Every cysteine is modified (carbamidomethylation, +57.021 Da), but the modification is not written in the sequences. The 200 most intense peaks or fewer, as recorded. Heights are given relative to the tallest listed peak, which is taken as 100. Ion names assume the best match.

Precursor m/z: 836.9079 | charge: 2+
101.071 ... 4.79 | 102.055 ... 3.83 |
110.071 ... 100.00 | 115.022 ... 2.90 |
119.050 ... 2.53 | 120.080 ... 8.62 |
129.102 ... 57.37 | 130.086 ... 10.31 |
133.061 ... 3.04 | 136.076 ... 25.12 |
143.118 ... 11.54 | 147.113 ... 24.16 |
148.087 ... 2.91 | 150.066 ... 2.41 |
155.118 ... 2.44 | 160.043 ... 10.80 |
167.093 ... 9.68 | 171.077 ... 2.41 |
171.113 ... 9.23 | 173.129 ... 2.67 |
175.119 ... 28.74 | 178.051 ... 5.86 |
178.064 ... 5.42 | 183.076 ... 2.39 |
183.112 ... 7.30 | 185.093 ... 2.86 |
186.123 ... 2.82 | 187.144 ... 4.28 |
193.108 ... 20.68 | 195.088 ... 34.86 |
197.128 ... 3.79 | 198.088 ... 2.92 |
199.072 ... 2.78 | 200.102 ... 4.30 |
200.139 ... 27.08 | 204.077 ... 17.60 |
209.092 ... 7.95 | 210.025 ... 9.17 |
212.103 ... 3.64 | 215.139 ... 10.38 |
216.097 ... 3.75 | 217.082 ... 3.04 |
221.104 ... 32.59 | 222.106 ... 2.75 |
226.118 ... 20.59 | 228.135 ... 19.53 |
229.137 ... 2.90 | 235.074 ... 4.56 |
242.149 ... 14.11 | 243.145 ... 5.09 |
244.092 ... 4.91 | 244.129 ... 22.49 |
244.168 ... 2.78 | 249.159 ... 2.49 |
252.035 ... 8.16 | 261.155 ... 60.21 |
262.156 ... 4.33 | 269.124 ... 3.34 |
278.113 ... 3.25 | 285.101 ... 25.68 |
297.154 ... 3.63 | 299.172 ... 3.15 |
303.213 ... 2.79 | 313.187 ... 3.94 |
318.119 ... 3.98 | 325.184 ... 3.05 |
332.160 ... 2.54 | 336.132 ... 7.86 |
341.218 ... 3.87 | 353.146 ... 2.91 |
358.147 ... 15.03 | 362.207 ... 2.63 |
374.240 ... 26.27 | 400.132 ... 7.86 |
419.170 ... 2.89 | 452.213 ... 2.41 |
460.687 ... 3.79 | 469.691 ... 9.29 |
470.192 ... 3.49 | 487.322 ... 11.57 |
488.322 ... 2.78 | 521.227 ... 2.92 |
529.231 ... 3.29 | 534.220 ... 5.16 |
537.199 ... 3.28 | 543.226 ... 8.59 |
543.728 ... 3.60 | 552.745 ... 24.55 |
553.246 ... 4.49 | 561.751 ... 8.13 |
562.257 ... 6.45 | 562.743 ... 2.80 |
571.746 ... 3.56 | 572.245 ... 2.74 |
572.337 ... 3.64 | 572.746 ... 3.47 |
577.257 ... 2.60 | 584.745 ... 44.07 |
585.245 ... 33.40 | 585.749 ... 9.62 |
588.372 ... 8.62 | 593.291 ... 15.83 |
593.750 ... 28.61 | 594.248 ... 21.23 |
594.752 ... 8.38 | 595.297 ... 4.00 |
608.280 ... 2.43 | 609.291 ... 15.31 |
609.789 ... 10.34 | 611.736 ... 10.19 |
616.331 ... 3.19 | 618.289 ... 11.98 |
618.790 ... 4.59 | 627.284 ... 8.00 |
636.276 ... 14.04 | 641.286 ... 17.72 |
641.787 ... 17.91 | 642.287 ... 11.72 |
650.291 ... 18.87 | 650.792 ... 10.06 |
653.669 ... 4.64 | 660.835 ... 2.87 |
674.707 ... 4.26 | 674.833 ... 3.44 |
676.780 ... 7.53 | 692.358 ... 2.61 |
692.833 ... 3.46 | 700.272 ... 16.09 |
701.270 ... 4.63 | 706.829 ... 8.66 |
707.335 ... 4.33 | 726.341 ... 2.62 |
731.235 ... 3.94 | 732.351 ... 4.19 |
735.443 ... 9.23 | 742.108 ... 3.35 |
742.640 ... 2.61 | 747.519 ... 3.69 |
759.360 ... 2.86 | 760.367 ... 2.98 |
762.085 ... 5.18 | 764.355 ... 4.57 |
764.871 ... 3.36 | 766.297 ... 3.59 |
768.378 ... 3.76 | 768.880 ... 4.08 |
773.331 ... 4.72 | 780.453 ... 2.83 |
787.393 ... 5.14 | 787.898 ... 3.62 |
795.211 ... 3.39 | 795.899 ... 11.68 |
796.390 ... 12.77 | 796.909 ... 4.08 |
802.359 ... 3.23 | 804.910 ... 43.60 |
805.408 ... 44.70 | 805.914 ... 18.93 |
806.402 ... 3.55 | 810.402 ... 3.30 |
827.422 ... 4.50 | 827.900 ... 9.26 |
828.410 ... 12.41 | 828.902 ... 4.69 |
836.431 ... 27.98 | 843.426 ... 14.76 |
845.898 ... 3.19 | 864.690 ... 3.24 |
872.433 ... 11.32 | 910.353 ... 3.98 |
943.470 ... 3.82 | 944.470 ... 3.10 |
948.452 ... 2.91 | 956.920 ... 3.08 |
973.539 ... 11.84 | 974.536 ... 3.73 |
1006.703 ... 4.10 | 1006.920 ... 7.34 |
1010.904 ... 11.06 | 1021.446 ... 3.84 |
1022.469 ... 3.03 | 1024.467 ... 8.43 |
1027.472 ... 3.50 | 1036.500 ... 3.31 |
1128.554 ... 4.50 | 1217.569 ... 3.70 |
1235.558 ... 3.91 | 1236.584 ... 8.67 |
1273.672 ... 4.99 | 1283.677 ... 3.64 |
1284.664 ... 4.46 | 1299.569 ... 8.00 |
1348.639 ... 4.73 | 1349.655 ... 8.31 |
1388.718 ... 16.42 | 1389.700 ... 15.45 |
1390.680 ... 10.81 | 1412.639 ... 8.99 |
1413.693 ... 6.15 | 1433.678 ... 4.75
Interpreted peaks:
147.113  y1
261.155  y2
374.240  y3
487.322  y4
588.372  y5
735.443  y6
973.539  y8
1273.672  y12
1388.718  y13
768.378  y14²⁺
285.101  b2
400.132  b3
700.272  b7
419.170  b8²⁺
469.691  b9²⁺
543.226  b10²⁺
593.750  b11²⁺
1299.569  b12
650.291  b12²⁺
1412.639  b13
706.829  b13²⁺
129.102  y1-H2O
130.086  y1-NH3
243.145  y2-H2O
244.129  y2-NH3
759.360  y14-H2O²⁺
221.104  b2-CH4SO
336.132  b3-CH4SO
636.276  b7-CH4SO
773.331  b8-CH4SO
460.687  b9-H2O²⁺
1021.446  b10-CH4SO
534.220  b10-H2O²⁺
584.745  b11-H2O²⁺
641.286  b12-H2O²⁺
804.910  parent-CH4SO²⁺
827.900  parent-H2O²⁺
341.218  int LIN
362.207  int FTL
110.071  imm H
120.080  imm F
222.106  b2-CH4SO+i
262.156  y2+i
470.192  b9²⁺+i
488.322  y4+i
543.728  b10²⁺+i
585.245  b11-H2O²⁺+i
585.749  b11-H2O²⁺+2i
594.248  b11²⁺+i
594.752  b11²⁺+2i
641.787  b12-H2O²⁺+i
642.287  b12-H2O²⁺+2i
650.792  b12²⁺+i
701.270  b7+i
707.335  b13²⁺+i
768.880  y14²⁺+i
805.408  parent-CH4SO²⁺+i
805.914  parent-CH4SO²⁺+2i
974.536  y8+i
Proposed peptide: HM[Oxidation]DGSGVHTFTLINK
How sure: confident
PTMs: oxidation on M2
Chemical formula: C72H113N21O23S
Calculated mass: 1671.8039 Da
Intensity explained: 50%
Bond coverage: 11 of 14
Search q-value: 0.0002
Observed mass: 1671.801 Da

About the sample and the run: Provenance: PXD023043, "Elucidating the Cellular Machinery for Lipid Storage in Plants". Organism(s): Nicotiana benthamiana. The study searches for proteins that interact with lipid droplet biogenesis factors in plants. GFP-tagged Arabidopsis LDIP and SEIPIN1 (with or without co-expressed LEC2) or free GFP were transiently expressed in Nicotiana benthamiana leaves and captured on GFP-Trap beads, and co-purified proteins were identified by mass spectrometry. Conditions of this sample: material: leaf GFP affinity capture eluate; extract: GFP-Trap pull-down, in-gel trypsin digest. Peptides were produced with trypsin as the protease. Note that the instrument was Q Exactive.